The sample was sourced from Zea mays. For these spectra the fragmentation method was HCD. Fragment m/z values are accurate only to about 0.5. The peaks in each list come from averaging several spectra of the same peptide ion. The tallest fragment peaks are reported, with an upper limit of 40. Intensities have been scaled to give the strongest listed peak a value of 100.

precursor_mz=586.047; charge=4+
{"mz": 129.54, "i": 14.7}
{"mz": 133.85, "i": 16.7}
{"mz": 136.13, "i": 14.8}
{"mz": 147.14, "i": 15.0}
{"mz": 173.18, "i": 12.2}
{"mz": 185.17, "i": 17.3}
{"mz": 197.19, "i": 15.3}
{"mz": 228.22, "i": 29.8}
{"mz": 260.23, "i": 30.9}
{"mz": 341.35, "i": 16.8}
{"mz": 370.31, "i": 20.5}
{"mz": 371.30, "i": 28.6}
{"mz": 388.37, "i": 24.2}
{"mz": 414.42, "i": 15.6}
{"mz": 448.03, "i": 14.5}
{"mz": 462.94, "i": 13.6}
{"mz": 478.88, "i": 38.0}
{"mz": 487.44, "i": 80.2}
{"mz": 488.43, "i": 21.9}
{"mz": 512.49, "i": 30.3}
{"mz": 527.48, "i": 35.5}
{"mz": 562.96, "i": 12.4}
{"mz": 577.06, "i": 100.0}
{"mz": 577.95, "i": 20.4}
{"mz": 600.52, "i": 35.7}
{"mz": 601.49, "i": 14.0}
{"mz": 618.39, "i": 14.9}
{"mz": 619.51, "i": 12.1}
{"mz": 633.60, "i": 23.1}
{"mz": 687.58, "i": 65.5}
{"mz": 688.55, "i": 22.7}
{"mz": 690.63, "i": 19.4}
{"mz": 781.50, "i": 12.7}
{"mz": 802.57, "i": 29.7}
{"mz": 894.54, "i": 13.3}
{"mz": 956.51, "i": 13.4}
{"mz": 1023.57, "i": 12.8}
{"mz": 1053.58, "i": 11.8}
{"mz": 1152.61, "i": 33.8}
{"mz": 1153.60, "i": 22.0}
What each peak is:
- 147.14: y(1)
- 260.23: y(2)
- 388.37: y(3)
- 487.44: y(4)
- 600.52: y(5)
- 687.58: y(6)
- 802.57: y(7)
- 197.19: b(2)
- 618.39: b(5)
- 781.50: b(6)
- 894.54: b(7)
- 448.03: b(7)++
- 1023.57: b(8)
- 512.49: b(8)++
- 1152.61: b(9)
- 577.06: b(9)++
- 633.60: b(10)++
- 690.63: b(11)++
- 370.31: y(3)-H2O
- 371.30: y(3)-NH3
- 136.13: immonium Y
- 488.43: y(4) isotope
- 601.49: y(5) isotope
- 688.55: y(6) isotope
- 1153.60: b(9) isotope
Potential peptides:
#1 VPHFHYLEEINC[Carbamidomethyl]DSLVQLK	confident
Modified residues: carbamidomethylation on C12
Elemental formula: C106H161N27O31S
Order taken from the database: V1-P2, H3-H5